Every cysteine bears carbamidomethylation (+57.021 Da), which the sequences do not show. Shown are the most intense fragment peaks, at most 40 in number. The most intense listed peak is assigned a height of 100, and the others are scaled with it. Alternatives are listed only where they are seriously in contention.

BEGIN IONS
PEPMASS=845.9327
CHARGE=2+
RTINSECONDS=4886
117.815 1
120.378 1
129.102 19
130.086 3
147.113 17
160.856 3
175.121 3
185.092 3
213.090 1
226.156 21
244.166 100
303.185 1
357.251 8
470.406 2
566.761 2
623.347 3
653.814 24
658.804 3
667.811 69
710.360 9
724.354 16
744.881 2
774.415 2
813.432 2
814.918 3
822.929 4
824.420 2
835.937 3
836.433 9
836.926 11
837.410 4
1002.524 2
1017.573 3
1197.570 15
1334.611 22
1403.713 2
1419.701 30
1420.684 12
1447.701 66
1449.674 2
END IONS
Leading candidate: TTQDVEFRGYHIPK (confidence 99%)
PTMs: none; Chemical formula: C76H115N21O23; Monoisotopic mass: 1689.8475 Da; Precursor error: +2.0 ppm; Protein's organism: Mus musculus
Explained peaks: {"y2+": 244.166, "b11++": 667.811, "b12+": 1447.701, "a12+": 1419.701, "b11+": 1334.611, "y2-H2O+": 226.156, "y1-H2O+": 129.102, "y1+": 147.113, "b12++": 724.354, "parent-H2O++": 836.926, "y3+": 357.251, "y1-NH3+": 130.086, "b11-H2O++": 658.804, "y8+": 1017.573, "b2-H2O+": 185.092, "y10++": 623.347, "y12++": 744.881}

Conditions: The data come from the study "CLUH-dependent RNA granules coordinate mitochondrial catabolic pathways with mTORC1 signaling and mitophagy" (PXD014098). The sample derives from Mus musculus. Enzymatic digestion was performed using trypsin. Spectra were acquired by HCD fragmentation; the instrument was Q Exactive.